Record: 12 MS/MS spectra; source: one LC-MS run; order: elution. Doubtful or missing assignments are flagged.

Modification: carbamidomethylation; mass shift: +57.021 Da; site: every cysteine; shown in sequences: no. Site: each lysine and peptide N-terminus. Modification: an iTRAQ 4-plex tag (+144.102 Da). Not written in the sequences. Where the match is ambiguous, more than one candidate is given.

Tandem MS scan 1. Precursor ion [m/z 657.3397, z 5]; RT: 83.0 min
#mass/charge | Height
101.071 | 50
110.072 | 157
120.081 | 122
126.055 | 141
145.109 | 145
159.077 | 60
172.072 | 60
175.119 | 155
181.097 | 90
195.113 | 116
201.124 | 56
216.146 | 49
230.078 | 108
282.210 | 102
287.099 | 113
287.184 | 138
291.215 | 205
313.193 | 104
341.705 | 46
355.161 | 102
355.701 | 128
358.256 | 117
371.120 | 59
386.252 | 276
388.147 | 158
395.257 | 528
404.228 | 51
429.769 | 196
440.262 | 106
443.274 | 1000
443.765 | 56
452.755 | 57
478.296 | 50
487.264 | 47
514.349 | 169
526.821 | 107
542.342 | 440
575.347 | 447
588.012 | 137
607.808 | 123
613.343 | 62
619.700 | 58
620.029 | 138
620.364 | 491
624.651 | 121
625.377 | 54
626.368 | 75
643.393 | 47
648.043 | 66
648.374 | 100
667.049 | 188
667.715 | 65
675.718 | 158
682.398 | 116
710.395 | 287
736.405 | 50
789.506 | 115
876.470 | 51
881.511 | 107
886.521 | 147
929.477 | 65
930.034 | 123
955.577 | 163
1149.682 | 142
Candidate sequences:
1) AAVGVTGNDITT[Phospho]PPNKEPPPS[Phospho]PEKK at M+2 [75%]
2) AAVGVTGNDIT[Phospho]TPPNKEPPPS[Phospho]PEKK at M+2 [20%]
Protein: Microtubule-associated protein 4 (Map4, P27546)
Labelled peaks, assuming the first:
whole tag: 145.109
int(TG): 159.077
int(GN): 172.072
int(PP): 195.113
int(VT): 201.124
b1: 216.146
int(ND): 230.078
y2(2+): 282.210
int(GND): 287.099
b2: 287.184
y1: 291.215
a3: 358.256
b3: 386.252
int(TGND): 388.147
y4(2+): 395.257
y5-98(2+): 429.769
b4: 443.274
y6-98(2+): 478.296
a5: 514.349
y7-98(2+): 526.821
b5: 542.342
y8-98(2+): 575.347
int(PNKE): 613.343
b6-18: 625.377
b6: 643.393
b7-18: 682.398
int(PPNKE): 710.395
y4: 789.506
y12-98(2+): 881.511
b9: 929.477
y13-98(2+): 930.034
y6-98: 955.577
y8-98: 1149.682

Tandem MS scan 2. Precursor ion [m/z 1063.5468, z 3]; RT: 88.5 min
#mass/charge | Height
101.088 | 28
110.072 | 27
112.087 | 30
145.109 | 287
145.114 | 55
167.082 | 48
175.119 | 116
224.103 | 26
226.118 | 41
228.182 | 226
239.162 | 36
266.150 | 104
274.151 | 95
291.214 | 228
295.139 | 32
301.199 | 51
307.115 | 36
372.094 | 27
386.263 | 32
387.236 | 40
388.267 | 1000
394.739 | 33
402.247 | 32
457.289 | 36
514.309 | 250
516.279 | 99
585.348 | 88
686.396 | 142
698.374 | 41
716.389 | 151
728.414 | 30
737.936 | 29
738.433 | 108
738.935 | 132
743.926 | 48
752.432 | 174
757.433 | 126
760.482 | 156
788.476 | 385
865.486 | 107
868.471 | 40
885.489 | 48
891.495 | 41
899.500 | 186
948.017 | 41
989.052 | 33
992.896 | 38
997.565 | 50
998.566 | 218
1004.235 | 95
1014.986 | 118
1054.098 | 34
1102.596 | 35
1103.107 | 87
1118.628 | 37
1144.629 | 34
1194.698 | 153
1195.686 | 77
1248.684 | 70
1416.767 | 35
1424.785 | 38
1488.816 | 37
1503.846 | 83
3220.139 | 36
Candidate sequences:
1) ELEKPMQSKPQS[Phospho]PVIQATAGS[Phospho]PK at M+1 [99%]
Formula: C122[13C]12H229N33[15N]4O45P2S; Protein: Brefeldin A-inhibited guanine nucleotide-exchange protein 2 (Arfgef2, A2A5R2)
Labelled peaks:
whole tag: 145.109
int(PQ): 226.118
b1: 274.151
y1: 291.214
b2: 387.236
y2: 388.267
b4(2+): 394.739
int(EK): 402.247
y3-98: 457.289
y4-98: 514.309
b3: 516.279
y5-98: 585.348
y6-98: 686.396
int(PMQSK): 716.389
b9-17(2+): 743.926
b9(2+): 752.432
y7-98: 757.433
a4: 760.482
b4: 788.476
y8-98: 885.489
b12-98(2+): 899.500
b13-98(2+): 948.017
b14-98(2+): 997.565
b6-18: 998.566
b15-98(2+): 1054.098
b7: 1144.629
y11-98: 1194.698
b9: 1503.846

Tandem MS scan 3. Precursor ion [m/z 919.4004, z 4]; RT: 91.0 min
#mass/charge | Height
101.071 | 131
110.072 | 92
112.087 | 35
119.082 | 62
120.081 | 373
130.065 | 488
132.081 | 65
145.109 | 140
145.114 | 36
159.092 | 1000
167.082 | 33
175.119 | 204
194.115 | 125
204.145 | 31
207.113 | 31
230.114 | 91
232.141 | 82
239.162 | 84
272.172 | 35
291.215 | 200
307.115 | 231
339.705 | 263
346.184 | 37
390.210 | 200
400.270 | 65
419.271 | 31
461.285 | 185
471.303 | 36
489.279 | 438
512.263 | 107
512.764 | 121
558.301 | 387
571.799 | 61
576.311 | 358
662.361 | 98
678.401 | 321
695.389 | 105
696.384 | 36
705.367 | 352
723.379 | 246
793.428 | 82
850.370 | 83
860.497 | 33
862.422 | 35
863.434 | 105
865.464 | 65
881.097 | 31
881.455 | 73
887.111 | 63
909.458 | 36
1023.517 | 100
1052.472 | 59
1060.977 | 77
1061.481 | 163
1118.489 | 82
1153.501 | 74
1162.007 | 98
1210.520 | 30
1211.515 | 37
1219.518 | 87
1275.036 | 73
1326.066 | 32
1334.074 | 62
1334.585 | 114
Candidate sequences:
1) STGVSFWTQDSDENEQERQS[Phospho]DTEDGSSKR at M+1 [90%]
2) STGVSFWTQDS[Phospho]DENEQERQSDTEDGSSKR at M+1 [10%]
Formula: C140[13C]6H226N43[15N]2O64P; Protein: Protein phosphatase 1 regulatory subunit 12A (Ppp1r12a, Q9DBR7)
Labelled peaks, assuming the first:
imm(Q): 101.071
imm(R-17): 112.087
imm(F): 120.081
whole tag: 145.109
imm(W): 159.092
y1: 175.119
a1: 204.145
int(TQ): 230.114
b1: 232.141
y5(2+): 339.705
b3: 390.210
a4: 461.285
b4: 489.279
y8(2+): 512.263
y8(2+) iso1: 512.764
b5-18: 558.301
b5: 576.311
y5: 678.401
a6: 695.389
b6-18: 705.367
b6: 723.379
y6: 793.428
b7: 909.458
y8: 1023.517
y17-98(2+): 1060.977
y17-98(2+) iso1: 1061.481
y18-98(2+): 1118.489
y19-98(2+): 1162.007
y22-98(2+): 1334.074
y22-98(2+) iso1: 1334.585

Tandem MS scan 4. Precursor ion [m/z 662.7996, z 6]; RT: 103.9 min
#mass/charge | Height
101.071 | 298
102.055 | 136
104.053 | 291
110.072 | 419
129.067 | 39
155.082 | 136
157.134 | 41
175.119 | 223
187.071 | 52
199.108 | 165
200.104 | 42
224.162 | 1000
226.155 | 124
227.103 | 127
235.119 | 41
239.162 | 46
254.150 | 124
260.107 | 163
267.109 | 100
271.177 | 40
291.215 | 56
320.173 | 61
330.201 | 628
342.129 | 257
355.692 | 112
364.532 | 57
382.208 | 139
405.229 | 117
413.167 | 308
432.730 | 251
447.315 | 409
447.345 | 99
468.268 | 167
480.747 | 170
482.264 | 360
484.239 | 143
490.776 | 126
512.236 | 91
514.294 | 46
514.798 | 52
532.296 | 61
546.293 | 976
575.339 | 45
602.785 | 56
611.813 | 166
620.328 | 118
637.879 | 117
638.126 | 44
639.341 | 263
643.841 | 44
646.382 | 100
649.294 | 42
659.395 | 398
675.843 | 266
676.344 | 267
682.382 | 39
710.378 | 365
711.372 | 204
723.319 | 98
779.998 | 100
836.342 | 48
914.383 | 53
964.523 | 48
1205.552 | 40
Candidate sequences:
1) M[Oxidation]LPHAPGVQMQAIPEDAVHEDS[Phospho]GDEDGEDPDKR at M+2 [90%]
Formula: C156[13C]6H254N45[15N]2O63PS2; Protein: Histone deacetylase 2 (Hdac2, P70288)
Labelled peaks:
imm(Q): 101.071
imm(E): 102.055
imm(M): 104.053
imm(H): 110.072
int(PG): 155.082
y1: 175.119
int(DA): 187.071
int(PE-28): 199.108
int(QA): 200.104
y2(2+): 224.162
int(PE): 227.103
int(PH): 235.119
int(PGV): 254.150
int(QM): 260.107
int(HE): 267.109
b4(2+): 320.173
y4(2+): 330.201
int(PED): 342.129
b5(2+): 355.692
int(PGVQ): 382.208
b2: 405.229
int(PEDA): 413.167
b7(2+): 432.730
y2: 447.315
y7(2+): 480.747
b8(2+): 482.264
int(PEDAV): 512.236
b9(2+): 546.293
b4-64: 575.339
y9(2+): 602.785
b10(2+): 611.813
b4: 639.341
b5-64: 646.382
int(PEDAVH): 649.294
y4: 659.395
b11(2+): 675.843
b11(2+) iso1: 676.344
a5: 682.382
b5: 710.378
y12-98(2+): 723.319

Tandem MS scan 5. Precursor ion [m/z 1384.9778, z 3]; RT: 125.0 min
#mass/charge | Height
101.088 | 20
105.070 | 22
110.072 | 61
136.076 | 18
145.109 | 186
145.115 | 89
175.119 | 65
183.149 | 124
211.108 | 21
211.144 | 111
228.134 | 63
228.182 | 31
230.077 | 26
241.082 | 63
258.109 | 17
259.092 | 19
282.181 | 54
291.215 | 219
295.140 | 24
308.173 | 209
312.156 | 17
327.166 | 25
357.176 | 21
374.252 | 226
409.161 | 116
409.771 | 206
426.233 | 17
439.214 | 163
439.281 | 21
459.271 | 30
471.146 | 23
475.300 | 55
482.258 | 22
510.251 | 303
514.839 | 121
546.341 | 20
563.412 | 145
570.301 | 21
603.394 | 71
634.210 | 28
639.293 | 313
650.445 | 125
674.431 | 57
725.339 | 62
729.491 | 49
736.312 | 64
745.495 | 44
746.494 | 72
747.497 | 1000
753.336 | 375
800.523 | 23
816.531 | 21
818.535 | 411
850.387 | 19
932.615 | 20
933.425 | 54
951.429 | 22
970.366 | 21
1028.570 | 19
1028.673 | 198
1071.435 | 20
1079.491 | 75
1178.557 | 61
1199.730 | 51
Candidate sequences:
1) YMAENPTAGVVQEEEEDNLEYDS[Phospho]DGNPIAPSKK at M+1 [75%]
2) YMAENPTAGVVQEEEEDNLEY[Phospho]DSDGNPIAPSKK at M+1 [20%]
Protein: ATP-dependent RNA helicase DDX42 (Ddx42, Q810A7)
Labelled peaks, assuming the first:
imm(Y): 136.076
whole tag: 145.109
int(PI-28): 183.149
int(PI): 211.144
int(VQ): 228.134
int(DN): 230.077
int(EE-18): 241.082
int(QE): 258.109
int(EE): 259.092
int(PIA): 282.181
y1: 291.215
b1: 308.173
int(PTAG): 327.166
int(VQE): 357.176
y4(2+): 374.252
y5(2+): 409.771
int(PTAGV): 426.233
b2: 439.214
a3: 482.258
b3: 510.251
y7(2+): 514.839
y2: 563.412
b4: 639.293
y3: 650.445
a5: 725.339
y4-18: 729.491
b5-17: 736.312
y4: 747.497
b5: 753.336
y5-18: 800.523
y5: 818.535
b6: 850.387
b7-18: 933.425
b7: 951.429
y7: 1028.673
b9: 1079.491
b10: 1178.557
y9: 1199.730

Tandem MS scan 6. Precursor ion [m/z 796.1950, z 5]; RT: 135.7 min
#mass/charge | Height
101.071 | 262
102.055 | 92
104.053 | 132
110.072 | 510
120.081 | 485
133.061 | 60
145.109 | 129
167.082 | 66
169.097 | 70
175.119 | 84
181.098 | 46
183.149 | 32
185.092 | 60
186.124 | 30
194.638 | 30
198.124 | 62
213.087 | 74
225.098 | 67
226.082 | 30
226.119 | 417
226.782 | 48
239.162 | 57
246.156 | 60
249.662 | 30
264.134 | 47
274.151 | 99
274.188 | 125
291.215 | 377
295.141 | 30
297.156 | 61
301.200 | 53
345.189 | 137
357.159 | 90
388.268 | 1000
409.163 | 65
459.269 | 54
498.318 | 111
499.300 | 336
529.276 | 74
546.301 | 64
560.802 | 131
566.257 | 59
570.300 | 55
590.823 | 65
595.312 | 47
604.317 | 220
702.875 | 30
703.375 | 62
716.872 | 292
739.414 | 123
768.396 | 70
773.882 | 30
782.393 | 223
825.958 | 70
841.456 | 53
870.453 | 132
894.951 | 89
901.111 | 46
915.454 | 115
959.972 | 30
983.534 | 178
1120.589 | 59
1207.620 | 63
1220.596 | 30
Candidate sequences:
1) EAPSPLMIHSPQMPQFQSLTHQS[Phospho]PPQQNVQPK at M+1 [45%]
2) EAPSPLMIHSPQMPQFQS[Phospho]LTHQSPPQQN[Deamidated]VQPK [25%]
3) EAPSPLMIHSPQMPQFQS[Phospho]LTHQSPPQQNVQPK at M+1 [5%]
4) other [25%]
Labelled peaks, assuming the first:
imm(Q): 101.071
imm(E): 102.055
imm(M): 104.053
imm(H): 110.072
imm(F): 120.081
whole tag: 145.109
int(PS-18): 167.082
int(AP): 169.097
int(PS): 185.092
y2-17(2+): 186.124
y2(2+): 194.638
int(PQ-28): 198.124
int(HS): 225.098
int(PQ): 226.119
a1: 246.156
b1: 274.151
y1-17: 274.188
y1: 291.215
b2: 345.189
int(PQM): 357.159
y2: 388.268
y3-18: 498.318
y3-17: 499.300
b4: 529.276
b9(2+): 560.802
b10-18(2+): 595.312
b10(2+): 604.317
b12(2+): 716.872
b6: 739.414
b13-17(2+): 773.882
b13(2+): 782.393
b7: 870.453
b15(2+): 894.951
b16-17(2+): 959.972
b8: 983.534
b9: 1120.589
b10: 1207.620

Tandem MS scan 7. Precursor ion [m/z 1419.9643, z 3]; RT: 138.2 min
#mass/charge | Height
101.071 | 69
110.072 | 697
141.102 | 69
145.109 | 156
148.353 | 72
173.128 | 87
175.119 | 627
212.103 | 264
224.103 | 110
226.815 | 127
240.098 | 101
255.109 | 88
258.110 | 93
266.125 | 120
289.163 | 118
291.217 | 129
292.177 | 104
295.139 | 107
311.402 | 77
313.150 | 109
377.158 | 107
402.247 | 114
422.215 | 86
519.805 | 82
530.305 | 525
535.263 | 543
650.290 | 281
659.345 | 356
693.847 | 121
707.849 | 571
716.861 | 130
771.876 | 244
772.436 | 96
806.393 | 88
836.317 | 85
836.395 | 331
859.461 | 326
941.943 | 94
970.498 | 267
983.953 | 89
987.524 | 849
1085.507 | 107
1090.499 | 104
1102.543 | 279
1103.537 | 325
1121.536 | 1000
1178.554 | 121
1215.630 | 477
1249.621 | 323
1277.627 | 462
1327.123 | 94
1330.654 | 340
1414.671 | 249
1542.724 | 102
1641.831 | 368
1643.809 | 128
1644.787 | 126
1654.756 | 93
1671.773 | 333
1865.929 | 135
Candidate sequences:
1) FQDDRVTNGVHQEPNTGSS[Phospho]PGS[Phospho]PTLDIDQSIEQLNR at M+2 [25%]
2) FQDDRVT[Phospho]N[Deamidated]GVHQEPNT[Phospho]GSSPGSPTLDIDQSIEQLNR at M+1 [20%]
3) FQDDRVTNGVHQEPNTGS[Phospho]SPGS[Phospho]PTLDIDQSIEQLNR at M+2 [10%]
4) FQDDRVT[Phospho]NGVHQEPNTGSSPGS[Phospho]PTLDIDQSIEQLNR at M+2 [5%]
5) other [40%]
Labelled peaks, assuming the first:
imm(Q): 101.071
imm(H): 110.072
whole tag: 145.109
y1: 175.119
int(PN): 212.103
int(QE-18): 240.098
int(QE): 258.110
int(HQ): 266.125
y2: 289.163
b1: 292.177
int(PNT-18): 295.139
int(PNT): 313.150
y3: 402.247
int(GVHQ): 422.215
y4: 530.305
b3: 535.263
b4: 650.290
y5: 659.345
y6: 772.436
b5: 806.393
y7: 859.461
y8-17: 970.498
y8: 987.524
y9-17: 1085.507
y9: 1102.543
b8-17: 1103.537
y10: 1215.630
y11: 1330.654
y14: 1641.831

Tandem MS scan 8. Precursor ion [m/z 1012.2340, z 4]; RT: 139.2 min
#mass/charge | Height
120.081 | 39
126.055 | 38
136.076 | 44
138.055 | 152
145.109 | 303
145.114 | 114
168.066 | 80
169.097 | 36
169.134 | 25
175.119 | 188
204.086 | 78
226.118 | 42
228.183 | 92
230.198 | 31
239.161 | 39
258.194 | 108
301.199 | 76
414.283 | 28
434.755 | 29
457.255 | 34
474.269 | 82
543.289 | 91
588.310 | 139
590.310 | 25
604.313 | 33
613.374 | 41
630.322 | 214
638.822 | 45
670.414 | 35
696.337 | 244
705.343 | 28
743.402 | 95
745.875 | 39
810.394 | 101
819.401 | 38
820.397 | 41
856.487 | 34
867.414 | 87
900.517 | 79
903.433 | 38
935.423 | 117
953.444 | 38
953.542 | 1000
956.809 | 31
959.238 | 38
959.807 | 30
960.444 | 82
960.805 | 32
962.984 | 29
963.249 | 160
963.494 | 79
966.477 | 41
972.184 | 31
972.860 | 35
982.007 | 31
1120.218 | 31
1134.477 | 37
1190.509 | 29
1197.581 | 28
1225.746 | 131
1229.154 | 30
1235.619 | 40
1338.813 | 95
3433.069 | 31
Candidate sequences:
1) ISENYS[Phospho]DKSDVENADES[Phospho]SSSILKPLISPAAER at M+2 [20%]
2) ISENYS[Phospho]DKSDVENADESS[Phospho]SSILKPLISPAAER at M+2 [20%]
3) ISENYS[Phospho]DKSDVENADESSS[Phospho]SILKPLISPAAER at M+2 [20%]
4) ISENYS[Phospho]DKSDVENADESSSS[Phospho]ILKPLISPAAER at M+2 [15%]
5) other [25%]
Labelled peaks, assuming the first:
imm(Y): 136.076
whole tag: 145.109
int(PA): 169.097
y1: 175.119
a1: 230.198
b1: 258.194
b3: 474.269
y5: 543.289
b4: 588.310
b8-98(2+): 604.313
y10(2+): 613.374
y6: 630.322
b10-98(2+): 705.343
y7: 743.402
b12-98(2+): 819.401
b6-98: 820.397
y8: 856.487
b7-98: 935.423
y9: 953.542
y10: 1225.746
y11: 1338.813

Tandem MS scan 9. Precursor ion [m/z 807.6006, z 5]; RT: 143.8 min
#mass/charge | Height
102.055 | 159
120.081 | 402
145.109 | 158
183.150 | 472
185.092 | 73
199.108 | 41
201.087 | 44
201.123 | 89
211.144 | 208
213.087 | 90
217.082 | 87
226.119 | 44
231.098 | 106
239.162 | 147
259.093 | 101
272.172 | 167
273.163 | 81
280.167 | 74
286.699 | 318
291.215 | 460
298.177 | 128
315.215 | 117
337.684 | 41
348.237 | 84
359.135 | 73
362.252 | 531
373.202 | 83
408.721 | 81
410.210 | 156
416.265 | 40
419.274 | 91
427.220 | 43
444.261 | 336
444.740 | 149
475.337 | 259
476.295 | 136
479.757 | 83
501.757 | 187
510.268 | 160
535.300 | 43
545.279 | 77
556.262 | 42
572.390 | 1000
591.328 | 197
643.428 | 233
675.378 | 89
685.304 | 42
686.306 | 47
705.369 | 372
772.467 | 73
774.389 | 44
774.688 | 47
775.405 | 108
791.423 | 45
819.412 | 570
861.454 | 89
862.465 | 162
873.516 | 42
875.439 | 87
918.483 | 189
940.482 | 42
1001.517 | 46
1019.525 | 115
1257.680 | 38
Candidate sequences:
1) VAEFNNVTPLSEEEVTSVKDMS[Phospho]PSAETEAPLAK at M+2 [45%]
2) VAEFNNVTPLS[Phospho]EEEVTSVKDMSPSAETEAPLAK at M+2 [15%]
3) VAEFNNVTPLSEEEVTS[Phospho]VKDMSPSAETEAPLAK at M+2 [10%]
4) VAEFNNVTPLSEEEVT[Phospho]SVKDMSPSAETEAPLAK at M+2 [10%]
5) other [20%]
Protein: Microtubule-associated protein 4 (Map4, P27546)
Labelled peaks, assuming the first:
imm(E): 102.055
imm(F): 120.081
whole tag: 145.109
int(PL-28): 183.150
int(PS): 185.092
int(TP): 199.108
int(AE): 201.087
int(VT): 201.123
int(PL): 211.144
int(ET-18): 213.087
int(SE): 217.082
int(ET): 231.098
int(EE): 259.093
int(VTP-18): 280.167
y4(2+): 286.699
y1: 291.215
int(VTP): 298.177
b2: 315.215
y2: 362.252
a3: 416.265
int(PLSE): 427.220
b3: 444.261
y3: 475.337
int(PLSEE): 556.262
y4: 572.390
b4: 591.328
y5: 643.428
int(PLSEEE): 685.304
int(PLSEEE) iso1: 686.306
b5: 705.369
y6: 772.467
a6: 791.423
b6: 819.412
y7: 873.516
b7: 918.483
b8-18: 1001.517
b8: 1019.525
y11: 1257.680

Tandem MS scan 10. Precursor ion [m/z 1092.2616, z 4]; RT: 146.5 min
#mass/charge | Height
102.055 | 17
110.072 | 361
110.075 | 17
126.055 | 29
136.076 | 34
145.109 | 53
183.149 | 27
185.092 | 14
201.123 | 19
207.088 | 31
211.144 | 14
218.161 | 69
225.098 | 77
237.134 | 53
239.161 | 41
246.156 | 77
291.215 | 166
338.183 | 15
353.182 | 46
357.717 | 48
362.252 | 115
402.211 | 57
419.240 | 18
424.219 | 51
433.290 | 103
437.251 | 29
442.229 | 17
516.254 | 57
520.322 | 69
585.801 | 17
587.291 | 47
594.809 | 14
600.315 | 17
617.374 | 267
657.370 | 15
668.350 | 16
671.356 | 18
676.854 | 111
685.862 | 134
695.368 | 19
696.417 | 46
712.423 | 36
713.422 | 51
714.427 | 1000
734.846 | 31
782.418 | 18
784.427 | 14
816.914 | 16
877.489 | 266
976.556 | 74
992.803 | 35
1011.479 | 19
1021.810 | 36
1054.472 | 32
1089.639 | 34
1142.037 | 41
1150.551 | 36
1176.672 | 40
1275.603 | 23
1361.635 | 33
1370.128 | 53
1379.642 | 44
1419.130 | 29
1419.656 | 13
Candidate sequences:
1) TSS[Phospho]NASTISGRLS[Phospho]PIMTEQDDLGDGDVHSLVYPPSAAK at M+1 [45%]
2) TS[Phospho]SNASTISGRLS[Phospho]PIMTEQDDLGDGDVHSLVYPPSAAK at M+1 [35%]
3) other [20%]
Labelled peaks, assuming the first:
imm(E): 102.055
imm(H): 110.072
imm(Y): 136.076
whole tag: 145.109
int(PI-28): 183.149
int(PS): 185.092
int(IS): 201.123
int(HS-18): 207.088
int(PI): 211.144
a1: 218.161
int(HS): 225.098
int(VH): 237.134
b1: 246.156
y1: 291.215
int(HSL): 338.183
int(PPSA): 353.182
y6(2+): 357.717
y2: 362.252
b3-98: 402.211
int(PPSAA): 424.219
y3: 433.290
int(VHSL): 437.251
b4-98: 516.254
y4: 520.322
b5-98: 587.291
b11-98(2+): 594.809
y5: 617.374
y11(2+): 657.370
y6-18: 696.417
y6: 714.427
b13-98(2+): 734.846
y7: 877.489
y8: 976.556
y9: 1089.639
b20-98(2+): 1142.037
y10: 1176.672

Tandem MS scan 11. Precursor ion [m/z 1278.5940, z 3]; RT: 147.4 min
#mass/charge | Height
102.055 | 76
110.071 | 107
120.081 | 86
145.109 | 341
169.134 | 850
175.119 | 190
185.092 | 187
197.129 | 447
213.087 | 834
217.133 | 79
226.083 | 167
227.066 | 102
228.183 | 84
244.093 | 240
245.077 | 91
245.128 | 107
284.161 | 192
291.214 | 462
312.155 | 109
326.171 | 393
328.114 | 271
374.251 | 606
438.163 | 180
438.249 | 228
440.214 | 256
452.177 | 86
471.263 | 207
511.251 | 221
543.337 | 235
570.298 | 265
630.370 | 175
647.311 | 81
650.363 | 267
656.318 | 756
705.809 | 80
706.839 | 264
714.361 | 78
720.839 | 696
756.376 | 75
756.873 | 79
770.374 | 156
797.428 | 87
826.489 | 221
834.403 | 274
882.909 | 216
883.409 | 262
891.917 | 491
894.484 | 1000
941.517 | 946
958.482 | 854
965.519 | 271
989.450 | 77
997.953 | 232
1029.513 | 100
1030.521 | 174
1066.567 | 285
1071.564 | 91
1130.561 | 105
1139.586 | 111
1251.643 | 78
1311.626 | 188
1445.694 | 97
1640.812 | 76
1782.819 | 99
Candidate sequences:
1) LERSPVDES[Phospho]GDEVQDPDVPVENATAPFFEM[Oxidation]K at M+2 [98%]
Formula: C157[13C]6H252N39[15N]2O61PS
Labelled peaks:
imm(E): 102.055
imm(F): 120.081
whole tag: 145.109
int(PV-28): 169.134
int(SP): 185.092
int(PV): 197.129
int(DP): 213.087
int(PF-28): 217.133
int(DE-18): 227.066
int(QD): 244.093
int(DE): 245.077
int(PF): 245.128
int(SPV): 284.161
y1: 291.214
int(PVD): 312.155
int(PVE): 326.171
int(DPD): 328.114
y2-64: 374.251
y2: 438.249
int(VQDP): 440.214
b7(2+): 471.263
int(PVENA): 511.251
b3: 543.337
b9-98(2+): 570.298
b4: 630.370
y4-64: 650.363
b11-98(2+): 656.318
y4: 714.361
b12-98(2+): 720.839
b13-98(2+): 770.374
y5-64: 797.428
b6: 826.489
b14-98(2+): 834.403
b15-98(2+): 891.917
y6-64: 894.484
b7: 941.517
y6: 958.482
y7-64: 965.519
b17-98(2+): 997.953
y7: 1029.513
y7 iso1: 1030.521
y8-64: 1066.567
y8: 1130.561
b9-98: 1139.586
y10-64: 1251.643
b11-98: 1311.626
y13: 1640.812
b15-98: 1782.819

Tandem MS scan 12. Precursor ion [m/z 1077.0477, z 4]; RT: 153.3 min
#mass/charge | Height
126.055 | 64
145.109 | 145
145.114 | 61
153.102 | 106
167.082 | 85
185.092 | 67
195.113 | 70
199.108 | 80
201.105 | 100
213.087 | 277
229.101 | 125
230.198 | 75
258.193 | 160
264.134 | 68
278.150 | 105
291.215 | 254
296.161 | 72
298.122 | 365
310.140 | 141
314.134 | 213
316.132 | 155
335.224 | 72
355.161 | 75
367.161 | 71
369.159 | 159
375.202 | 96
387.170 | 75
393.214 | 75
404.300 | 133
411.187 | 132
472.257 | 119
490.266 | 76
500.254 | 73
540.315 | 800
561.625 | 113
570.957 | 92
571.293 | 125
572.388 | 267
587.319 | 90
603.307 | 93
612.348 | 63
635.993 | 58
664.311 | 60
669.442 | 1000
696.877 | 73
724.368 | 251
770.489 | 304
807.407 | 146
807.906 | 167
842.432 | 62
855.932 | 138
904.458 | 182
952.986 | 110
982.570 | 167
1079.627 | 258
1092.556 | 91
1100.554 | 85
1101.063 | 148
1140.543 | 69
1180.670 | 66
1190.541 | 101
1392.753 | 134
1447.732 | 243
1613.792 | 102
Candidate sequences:
1) IPQEPRPSPEGDPS[Phospho]PPPPPTPM[Oxidation]SALVPDTPPDTPPALK at M+1 [90%]
Formula: C184[13C]6H300N45[15N]2O62PS; Protein: MAP7 domain-containing protein 1 (Map7d1, A2AJI0)
Labelled peaks:
whole tag: 145.109
int(PS-18): 167.082
int(PS): 185.092
int(PP): 195.113
int(PT): 199.108
int(DP): 213.087
a1: 230.198
b1: 258.193
int(PPT-18): 278.150
y1: 291.215
int(PPT): 296.161
int(PPD): 310.140
int(SPE): 314.134
y5(2+): 335.224
int(PQE): 355.161
int(PPPT): 393.214
y2: 404.300
int(PSPE): 411.187
int(PPPPT): 490.266
y9(2+): 540.315
y4: 572.388
int(PPPPPT): 587.319
b4: 612.348
y5: 669.442
y12(2+): 696.877
b12(2+): 724.368
y6: 770.489
b14-98(2+): 807.407
b14-98(2+) iso1: 807.906
b15-98(2+): 855.932
b16-98(2+): 904.458
b17-98(2+): 952.986
y8: 982.570
y9: 1079.627
b20-98(2+): 1100.554
b20-98(2+) iso1: 1101.063
b20-18(2+): 1140.543
y10: 1180.670
y12: 1392.753
b12: 1447.732
b14-98: 1613.792

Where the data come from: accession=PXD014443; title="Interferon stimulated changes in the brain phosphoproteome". Taxon: Mus musculus. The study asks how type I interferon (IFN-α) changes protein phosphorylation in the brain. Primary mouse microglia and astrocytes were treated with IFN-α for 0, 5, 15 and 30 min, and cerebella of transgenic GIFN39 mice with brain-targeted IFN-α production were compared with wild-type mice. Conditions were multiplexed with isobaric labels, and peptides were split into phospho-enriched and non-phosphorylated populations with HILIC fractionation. The sample: material: primary astrocytes; extract: singly phosphorylated peptides; fraction: 2. Enzyme: trypsin. Analysis was carried out on Q Exactive.